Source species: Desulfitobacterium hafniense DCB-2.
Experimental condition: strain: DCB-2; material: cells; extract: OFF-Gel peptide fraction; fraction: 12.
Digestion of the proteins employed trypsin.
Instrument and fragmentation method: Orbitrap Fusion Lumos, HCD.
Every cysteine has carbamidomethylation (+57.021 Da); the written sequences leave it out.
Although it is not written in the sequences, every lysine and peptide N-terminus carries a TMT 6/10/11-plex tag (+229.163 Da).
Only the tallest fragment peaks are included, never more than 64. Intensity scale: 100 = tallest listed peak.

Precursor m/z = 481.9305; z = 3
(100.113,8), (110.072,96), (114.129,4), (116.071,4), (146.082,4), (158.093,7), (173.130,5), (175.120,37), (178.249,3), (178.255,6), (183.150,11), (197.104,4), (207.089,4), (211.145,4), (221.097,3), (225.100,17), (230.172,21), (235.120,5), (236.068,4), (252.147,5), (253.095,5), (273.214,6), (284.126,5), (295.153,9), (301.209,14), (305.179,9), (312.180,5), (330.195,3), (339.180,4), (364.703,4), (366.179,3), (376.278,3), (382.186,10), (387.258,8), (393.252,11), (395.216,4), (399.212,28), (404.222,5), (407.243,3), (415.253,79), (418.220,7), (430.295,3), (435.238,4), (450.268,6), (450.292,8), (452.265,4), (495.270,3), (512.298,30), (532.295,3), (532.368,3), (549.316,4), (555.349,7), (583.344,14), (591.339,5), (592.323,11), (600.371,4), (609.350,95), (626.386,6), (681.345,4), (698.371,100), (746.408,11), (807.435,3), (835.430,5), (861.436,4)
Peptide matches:
1) ANPADHPLSHR [secure]
Theoretical neutral mass: 1442.7581 Da
Share of listed intensity explained: 81%
Cleavages seen: 8 of 10
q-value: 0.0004
From protein: Ni/Fe-hydrogenase, b-type cytochrome subunit (Dhaf_2741, B8FWF5)
Residues: 2-12
Measured neutral mass: 1442.770 Da
Fragment assignments: {"Imm-H": 110.072, "y(1)-17": 158.093, "y(1)": 175.120, "internal PL-28": 183.150, "internal SH-28": 197.104, "internal SH-18": 207.089, "internal PL": 211.145, "internal SH": 225.100, "cleaved tag": 230.172, "internal HP": 235.120, "internal DH": 253.095, "a(1)": 273.214, "internal PAD": 284.126, "y(2)-17": 295.153, "b(1)": 301.209, "y(5)^2+": 305.179, "y(2)": 312.180, "y(6)-18^2+": 364.703, "y(3)-17": 382.186, "a(2)": 387.258, "y(3)": 399.212, "b(2)": 415.253, "b(6)^2+": 418.220, "internal HPLS": 435.238, "a(4)": 555.349, "b(4)": 583.344, "y(5)-18": 591.339, "y(5)-17": 592.323, "y(5)": 609.350, "b(5)-17": 681.345, "b(5)": 698.371, "y(6)": 746.408, "a(6)": 807.435, "b(6)": 835.430, "y(7)": 861.436}